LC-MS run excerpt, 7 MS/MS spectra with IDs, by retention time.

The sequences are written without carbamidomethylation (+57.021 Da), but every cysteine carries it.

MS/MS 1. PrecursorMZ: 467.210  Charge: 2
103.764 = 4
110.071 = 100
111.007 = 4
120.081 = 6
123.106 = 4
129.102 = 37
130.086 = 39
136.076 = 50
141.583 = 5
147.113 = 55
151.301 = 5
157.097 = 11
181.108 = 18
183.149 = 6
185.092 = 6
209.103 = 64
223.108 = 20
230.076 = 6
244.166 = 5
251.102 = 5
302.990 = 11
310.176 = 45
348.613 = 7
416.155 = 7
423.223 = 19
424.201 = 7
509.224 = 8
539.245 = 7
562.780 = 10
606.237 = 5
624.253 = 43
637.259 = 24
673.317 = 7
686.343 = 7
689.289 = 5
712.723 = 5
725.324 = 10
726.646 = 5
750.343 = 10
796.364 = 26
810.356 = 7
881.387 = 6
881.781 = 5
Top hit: HAWNN(+0.98)YK
Assignment confidence: very likely, 90%
Interpreted peaks: 110.071 H immonium | 129.102 y1-18 | 130.086 y1-17 | 136.076 Y immonium | 147.113 y1 | 181.108 a2 | 209.103 b2 | 230.076 int(NN(+0.98)) | 310.176 y2 | 416.155 int(WNN(+0.98)) | 509.224 b4 | 539.245 y4 | 606.237 b5-18 | 624.253 b5 | 725.324 y5 | 796.364 y6

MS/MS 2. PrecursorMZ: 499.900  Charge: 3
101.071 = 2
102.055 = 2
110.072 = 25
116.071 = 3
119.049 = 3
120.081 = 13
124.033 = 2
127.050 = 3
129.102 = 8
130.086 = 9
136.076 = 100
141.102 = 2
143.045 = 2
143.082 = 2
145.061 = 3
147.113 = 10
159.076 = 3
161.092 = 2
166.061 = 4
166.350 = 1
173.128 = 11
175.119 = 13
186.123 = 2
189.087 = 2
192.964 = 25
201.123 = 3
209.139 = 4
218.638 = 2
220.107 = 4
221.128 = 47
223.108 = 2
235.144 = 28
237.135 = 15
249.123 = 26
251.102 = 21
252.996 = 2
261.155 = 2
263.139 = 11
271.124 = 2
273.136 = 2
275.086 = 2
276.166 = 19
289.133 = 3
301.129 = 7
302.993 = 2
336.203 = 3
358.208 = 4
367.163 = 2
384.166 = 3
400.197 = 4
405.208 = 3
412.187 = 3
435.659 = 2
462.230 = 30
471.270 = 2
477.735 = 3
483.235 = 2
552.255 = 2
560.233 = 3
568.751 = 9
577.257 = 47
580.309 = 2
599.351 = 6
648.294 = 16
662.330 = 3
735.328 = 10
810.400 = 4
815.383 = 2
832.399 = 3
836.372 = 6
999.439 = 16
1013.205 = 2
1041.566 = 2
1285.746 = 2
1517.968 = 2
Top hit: YVVHYTSAN(+0.98)GETR
Assignment confidence: very likely, 90%
Interpreted peaks: 102.055 E immonium | 110.072 H immonium | 136.076 Y immonium | 159.076 int(SA) | 161.092 int(TS-28) | 175.119 y1 | 189.087 int(TS) | 209.139 int(VH-28) | 223.108 y4-17^2 | 235.144 a2 | 237.135 int(VH) | 263.139 b2 | 273.136 int(HY-28) | 276.166 y2 | 289.133 y5^2 | 301.129 int(HY) | 336.203 int(VVH) | 400.197 int(VHY) | 405.208 y3 | 462.230 y4 | 560.233 y5-17 | 568.751 y10^2 | 577.257 y5 | 648.294 y6 | 662.330 b5 | 735.328 y7 | 832.399 b7-18 | 836.372 y8 | 999.439 y9

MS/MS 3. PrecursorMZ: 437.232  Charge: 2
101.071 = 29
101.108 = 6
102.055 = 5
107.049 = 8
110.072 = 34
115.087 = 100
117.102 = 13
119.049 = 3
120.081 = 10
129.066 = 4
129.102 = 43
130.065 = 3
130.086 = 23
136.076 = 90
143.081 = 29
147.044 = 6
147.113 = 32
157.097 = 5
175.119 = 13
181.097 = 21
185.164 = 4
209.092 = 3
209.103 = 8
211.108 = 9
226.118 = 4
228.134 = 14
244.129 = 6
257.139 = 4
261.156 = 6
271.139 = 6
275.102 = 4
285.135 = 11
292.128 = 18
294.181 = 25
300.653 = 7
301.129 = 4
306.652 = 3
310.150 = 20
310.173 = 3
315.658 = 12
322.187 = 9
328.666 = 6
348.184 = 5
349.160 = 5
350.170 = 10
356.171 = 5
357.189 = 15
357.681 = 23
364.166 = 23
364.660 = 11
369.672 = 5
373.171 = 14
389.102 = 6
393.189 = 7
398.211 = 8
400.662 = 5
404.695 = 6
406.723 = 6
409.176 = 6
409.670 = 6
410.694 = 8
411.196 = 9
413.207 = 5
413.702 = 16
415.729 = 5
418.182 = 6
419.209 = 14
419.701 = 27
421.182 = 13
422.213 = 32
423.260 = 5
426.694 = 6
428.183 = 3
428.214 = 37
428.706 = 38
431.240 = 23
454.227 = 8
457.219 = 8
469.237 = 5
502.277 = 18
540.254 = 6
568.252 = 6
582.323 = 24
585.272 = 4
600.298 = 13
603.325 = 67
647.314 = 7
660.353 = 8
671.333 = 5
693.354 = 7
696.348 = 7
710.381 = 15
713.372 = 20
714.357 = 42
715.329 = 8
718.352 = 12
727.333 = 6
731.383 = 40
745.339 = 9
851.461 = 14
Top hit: (+43.01)-VQTAHFK
Assignment confidence: near certain, 99%
Interpreted peaks: 101.071 Q immonium | 101.108 K immonium | 110.072 H immonium | 115.087 a1 | 120.081 F immonium | 129.102 y1-18 | 130.086 y1-17 | 143.081 b1 | 147.113 y1 | 271.139 b2 | 294.181 y2 | 310.150 int(TAH) | 356.171 int(AHF) | 357.189 y6-18^2 | 357.681 y6-17^2 | 431.240 y3 | 457.219 int(TAHF) | 502.277 y4 | 603.325 y5 | 713.372 y6-18 | 714.357 y6-17 | 731.383 y6

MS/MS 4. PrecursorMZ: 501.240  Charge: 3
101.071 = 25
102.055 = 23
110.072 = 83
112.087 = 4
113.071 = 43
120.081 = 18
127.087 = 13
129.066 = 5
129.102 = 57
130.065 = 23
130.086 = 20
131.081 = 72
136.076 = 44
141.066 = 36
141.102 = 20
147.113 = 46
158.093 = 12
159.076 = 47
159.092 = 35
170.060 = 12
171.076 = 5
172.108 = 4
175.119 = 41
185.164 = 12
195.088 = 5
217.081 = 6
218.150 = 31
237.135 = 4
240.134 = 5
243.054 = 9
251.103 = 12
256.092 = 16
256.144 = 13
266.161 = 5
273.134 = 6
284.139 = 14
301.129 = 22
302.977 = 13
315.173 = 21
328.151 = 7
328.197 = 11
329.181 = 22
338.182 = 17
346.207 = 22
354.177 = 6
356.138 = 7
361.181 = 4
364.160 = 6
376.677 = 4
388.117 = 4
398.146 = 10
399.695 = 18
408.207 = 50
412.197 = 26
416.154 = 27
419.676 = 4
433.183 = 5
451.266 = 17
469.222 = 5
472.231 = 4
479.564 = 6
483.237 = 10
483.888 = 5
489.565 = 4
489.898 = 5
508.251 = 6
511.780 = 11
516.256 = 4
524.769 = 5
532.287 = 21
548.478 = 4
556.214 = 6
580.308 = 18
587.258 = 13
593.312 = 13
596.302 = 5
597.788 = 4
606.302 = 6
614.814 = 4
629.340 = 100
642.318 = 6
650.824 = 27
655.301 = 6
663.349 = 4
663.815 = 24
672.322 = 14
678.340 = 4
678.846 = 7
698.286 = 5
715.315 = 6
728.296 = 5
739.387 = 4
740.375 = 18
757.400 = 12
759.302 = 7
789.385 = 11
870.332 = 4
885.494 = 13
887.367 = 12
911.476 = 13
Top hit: (+43.01)-GTDYHKQPWQAK
Assignment confidence: very likely, 90%
Interpreted peaks: 101.071 Q immonium | 110.072 H immonium | 129.102 y1-18 | 130.086 y1-17 | 136.076 Y immonium | 147.113 y1 | 159.092 W immonium | 218.150 y2 | 315.173 y5^2 | 328.197 y3-18 | 329.181 y3-17 | 346.207 y3 | 364.160 b6-18^2 | 412.197 int(QPW) | 416.154 int(DYH) | 483.237 int(PWQA) | 511.780 y8^2 | 532.287 y4 | 593.312 y9^2 | 629.340 y5 | 650.824 y10^2 | 728.296 b6-17 | 740.375 y6-17 | 757.400 y6 | 885.494 y7

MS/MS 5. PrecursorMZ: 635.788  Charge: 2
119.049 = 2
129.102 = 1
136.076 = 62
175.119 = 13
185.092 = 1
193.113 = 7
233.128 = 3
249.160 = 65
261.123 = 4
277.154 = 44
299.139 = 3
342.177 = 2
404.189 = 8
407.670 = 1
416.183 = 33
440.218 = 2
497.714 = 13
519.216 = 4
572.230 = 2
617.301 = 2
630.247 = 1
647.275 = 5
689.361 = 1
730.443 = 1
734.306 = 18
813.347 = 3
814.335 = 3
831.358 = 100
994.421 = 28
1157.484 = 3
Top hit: LYYPSQDNDR
Assignment confidence: near certain, 99%
Interpreted peaks: 136.076 Y immonium | 175.119 y1 | 185.092 int(PS) | 233.128 int(YP-28) | 249.160 a2 | 261.123 int(YP) | 277.154 b2 | 404.189 y3 | 407.670 y7-17^2 | 416.183 y7^2 | 440.218 b3 | 497.714 y8^2 | 519.216 y4 | 630.247 y5-17 | 647.275 y5 | 734.306 y6 | 813.347 y7-18 | 814.335 y7-17 | 831.358 y7 | 994.421 y8 | 1157.484 y9

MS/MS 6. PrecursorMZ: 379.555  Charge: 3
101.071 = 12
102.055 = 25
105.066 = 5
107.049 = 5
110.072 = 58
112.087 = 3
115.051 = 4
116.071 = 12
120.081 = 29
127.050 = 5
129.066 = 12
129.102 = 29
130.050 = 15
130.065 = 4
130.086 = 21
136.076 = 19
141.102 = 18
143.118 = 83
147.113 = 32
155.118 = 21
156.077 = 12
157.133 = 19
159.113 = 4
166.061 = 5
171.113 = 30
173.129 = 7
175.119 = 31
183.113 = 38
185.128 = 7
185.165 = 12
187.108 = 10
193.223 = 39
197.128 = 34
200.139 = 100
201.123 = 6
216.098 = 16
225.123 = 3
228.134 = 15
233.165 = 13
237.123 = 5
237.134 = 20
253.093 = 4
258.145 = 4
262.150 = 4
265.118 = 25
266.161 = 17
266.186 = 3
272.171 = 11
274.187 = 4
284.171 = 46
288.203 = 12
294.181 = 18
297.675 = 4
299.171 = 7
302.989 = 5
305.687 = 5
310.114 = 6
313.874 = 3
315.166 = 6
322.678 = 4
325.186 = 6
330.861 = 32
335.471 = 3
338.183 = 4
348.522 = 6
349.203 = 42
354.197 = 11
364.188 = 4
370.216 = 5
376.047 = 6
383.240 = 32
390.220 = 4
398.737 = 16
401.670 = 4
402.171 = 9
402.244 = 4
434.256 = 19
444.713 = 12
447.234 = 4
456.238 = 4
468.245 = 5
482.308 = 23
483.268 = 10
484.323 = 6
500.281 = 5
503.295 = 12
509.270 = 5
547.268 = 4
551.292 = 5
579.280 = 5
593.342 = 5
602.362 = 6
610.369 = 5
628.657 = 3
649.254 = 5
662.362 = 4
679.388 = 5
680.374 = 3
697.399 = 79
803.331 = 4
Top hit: (+42.01)-NLAVSQVVHK
Assignment confidence: very likely, 90%
Interpreted peaks: 101.071 Q immonium | 110.072 H immonium | 129.066 a1 | 129.102 y1-18 | 130.086 y1-17 | 147.113 y1 | 258.145 int(AVS) | 266.161 y2-18 | 284.171 y2 | 305.687 y5^2 | 315.166 int(VSQ) | 349.203 y6^2 | 383.240 y3 | 390.220 y7-17^2 | 398.737 y7^2 | 434.256 y8^2 | 482.308 y4 | 509.270 b5-18 | 593.342 y5-17 | 610.369 y5 | 679.388 y6-18 | 680.374 y6-17 | 697.399 y6

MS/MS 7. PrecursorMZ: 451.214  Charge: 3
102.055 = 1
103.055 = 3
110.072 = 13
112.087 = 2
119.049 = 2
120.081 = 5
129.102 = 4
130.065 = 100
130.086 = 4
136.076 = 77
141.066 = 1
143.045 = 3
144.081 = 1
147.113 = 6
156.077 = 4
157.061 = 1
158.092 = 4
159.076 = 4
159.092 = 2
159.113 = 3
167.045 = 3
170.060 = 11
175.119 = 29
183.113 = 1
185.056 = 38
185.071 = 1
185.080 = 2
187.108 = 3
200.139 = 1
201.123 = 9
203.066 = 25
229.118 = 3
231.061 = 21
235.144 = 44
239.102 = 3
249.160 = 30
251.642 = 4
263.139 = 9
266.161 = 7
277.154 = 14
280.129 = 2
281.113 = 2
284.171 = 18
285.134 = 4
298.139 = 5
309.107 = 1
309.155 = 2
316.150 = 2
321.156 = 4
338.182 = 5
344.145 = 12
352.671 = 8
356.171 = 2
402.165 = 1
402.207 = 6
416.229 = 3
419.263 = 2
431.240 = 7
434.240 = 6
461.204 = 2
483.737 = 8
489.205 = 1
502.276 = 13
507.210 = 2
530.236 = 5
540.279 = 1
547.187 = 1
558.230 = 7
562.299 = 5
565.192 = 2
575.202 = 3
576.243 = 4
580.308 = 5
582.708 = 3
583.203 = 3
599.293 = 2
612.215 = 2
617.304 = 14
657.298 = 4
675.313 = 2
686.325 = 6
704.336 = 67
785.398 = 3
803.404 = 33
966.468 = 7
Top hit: (+42.01)-DDLYVSDAFHK
Assignment confidence: very likely, 90%
Interpreted peaks: 110.072 H immonium | 120.081 F immonium | 129.102 y1-18 | 130.086 y1-17 | 136.076 Y immonium | 147.113 y1 | 251.642 y4^2 | 266.161 y2-18 | 284.171 y2 | 309.155 y5^2 | 352.671 y6^2 | 356.171 int(AFH) | 402.207 y7^2 | 431.240 y3 | 483.737 y8^2 | 502.276 y4 | 540.279 y9^2 | 599.293 y5-18 | 617.304 y5 | 686.325 y6-18 | 704.336 y6 | 785.398 y7-18 | 803.404 y7 | 966.468 y8

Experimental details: The sample was obtained from Homo sapiens. Experimental condition: extract: depleted plasma, basic reversed-phase peptide fraction; fraction: 5. Digestion of the proteins employed trypsin. Fragmentation: HCD.